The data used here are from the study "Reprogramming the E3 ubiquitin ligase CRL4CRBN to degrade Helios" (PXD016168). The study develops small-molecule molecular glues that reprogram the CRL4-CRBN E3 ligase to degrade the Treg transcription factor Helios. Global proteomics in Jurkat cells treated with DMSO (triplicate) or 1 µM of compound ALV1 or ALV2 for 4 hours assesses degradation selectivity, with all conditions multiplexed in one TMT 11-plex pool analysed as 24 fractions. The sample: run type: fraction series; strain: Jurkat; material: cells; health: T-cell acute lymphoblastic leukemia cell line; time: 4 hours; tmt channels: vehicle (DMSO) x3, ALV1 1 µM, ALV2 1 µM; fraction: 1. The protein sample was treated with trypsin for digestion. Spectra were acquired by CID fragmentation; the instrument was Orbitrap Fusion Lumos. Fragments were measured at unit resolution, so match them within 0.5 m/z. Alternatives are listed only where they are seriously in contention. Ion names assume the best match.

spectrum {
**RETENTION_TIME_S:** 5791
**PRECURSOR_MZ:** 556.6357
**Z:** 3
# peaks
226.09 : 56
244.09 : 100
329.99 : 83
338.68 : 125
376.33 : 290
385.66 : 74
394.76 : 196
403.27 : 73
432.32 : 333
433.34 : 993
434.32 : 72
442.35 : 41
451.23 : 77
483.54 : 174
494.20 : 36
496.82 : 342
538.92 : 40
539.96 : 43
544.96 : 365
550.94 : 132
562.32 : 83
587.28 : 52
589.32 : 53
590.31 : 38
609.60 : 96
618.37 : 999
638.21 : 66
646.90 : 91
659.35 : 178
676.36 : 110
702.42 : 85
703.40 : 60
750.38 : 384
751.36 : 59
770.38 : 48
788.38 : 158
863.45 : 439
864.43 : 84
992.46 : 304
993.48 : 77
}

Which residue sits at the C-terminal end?
Residue: lysine (K).

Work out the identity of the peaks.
{"376.33": "y1", "433.34": "y2", "562.32": "y3", "676.36": "y4", "338.68": "y4 2+", "403.27": "y5 2+", "587.28": "b3", "750.38": "b4", "863.45": "b5", "432.32": "b5 2+", "992.46": "b6", "496.82": "b6 2+", "618.37": "b8 2+", "646.90": "b9 2+", "659.35": "y4-NH3", "788.38": "y5-NH3", "544.96": "b7-H2O 2+", "550.94": "precursor-H2O 3+", "434.32": "y2 isotope", "751.36": "b4 isotope", "864.43": "b5 isotope", "993.48": "b6 isotope"}

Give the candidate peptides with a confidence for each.
[+229.1629]-LDEYLENEGK[+229.1629], 99%

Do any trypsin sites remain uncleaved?
None present.

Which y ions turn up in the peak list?
y1, y2, y3, y4 and y5.

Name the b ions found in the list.
b3, b4, b5, b6, b8 and b9.